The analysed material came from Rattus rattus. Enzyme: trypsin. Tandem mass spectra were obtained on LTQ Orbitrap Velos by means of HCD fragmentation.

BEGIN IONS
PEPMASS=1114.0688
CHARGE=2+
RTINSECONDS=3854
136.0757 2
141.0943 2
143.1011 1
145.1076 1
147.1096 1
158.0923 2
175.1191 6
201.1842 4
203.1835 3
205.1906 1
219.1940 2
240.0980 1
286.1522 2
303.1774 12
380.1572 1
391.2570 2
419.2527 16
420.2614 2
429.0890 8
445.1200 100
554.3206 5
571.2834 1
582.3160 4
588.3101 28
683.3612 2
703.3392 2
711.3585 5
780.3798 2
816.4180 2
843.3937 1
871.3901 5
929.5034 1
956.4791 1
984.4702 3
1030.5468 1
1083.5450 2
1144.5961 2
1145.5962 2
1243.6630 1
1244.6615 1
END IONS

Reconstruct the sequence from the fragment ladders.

The precursor, m/z 1114.0688 with charge state 2+, has neutral mass 2226.123 Da.

y series | from C-terminus | start H2O + H+ (19.018):
y1 175.1191: +156.1013 = R
y2 303.1774: +128.0583 = Q
y ion 588.3101: +285.1327 = maybe E + R, or V + W; order not shown
y ion 703.3392: +115.0291 = D
y ion 816.4180: +113.0788 = L/I
y ion 929.5034: +113.0854 = L/I
y ion 1030.5468: +101.0434 = T
y ion 1144.5961: +114.0493 = N
y ion 1243.6630: +99.0669 = V
Taking the last y ion from MH+ leaves 983.47 = an unassigned stretch

b ladder, read from the N-terminal end, beginning with a proton (1.007):
b1 419.2527: +418.2454 = N with the terminal +304.21
b2 582.3160: +163.0633 = Y
b3 711.3585: +129.0425 = E
b4 871.3901: +160.0316 = C(+57.02)
b5 984.4702: +113.0801 = L/I
b6 1083.5450: +99.0748 = V

Putting the steps together: (itraq8)-NYEC(cam)LVNTLLD(285.1327 Da)QR. This is not a full sequence. Mass does not tell L from I, so L stands for either.

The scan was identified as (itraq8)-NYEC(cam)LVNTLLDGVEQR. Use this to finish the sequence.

285.1327: GVE, 285.132 by calculation
Total: 2226.126 Da calculated, 2226.123 Da from the precursor.

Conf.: very strong, 99%
Matched peaks: 588.3101 = y5 | 419.2527 = b1 | 303.1774 = y2 | 175.1191 = y1 | 554.3206 = a2 | 711.3585 = b3 | 871.3901 = b4 | 582.3160 = b2 | 984.4702 = b5 | 703.3392 = y6 | 286.1522 = y2-NH3 | 1145.5962 = y10 M+1 | 391.2570 = a1 | 136.0757 = imm Y | 683.3612 = a3 | 420.2614 = b1 M+1 | 1144.5961 = y10 | 158.0923 = y1-NH3 | 816.4180 = y7 | 1083.5450 = b6 | 843.3937 = a4 | 1244.6615 = y11 M+1 | 956.4791 = a5 | 571.2834 = y5-NH3 | 929.5034 = y8 | 1030.5468 = y9 | 1243.6630 = y11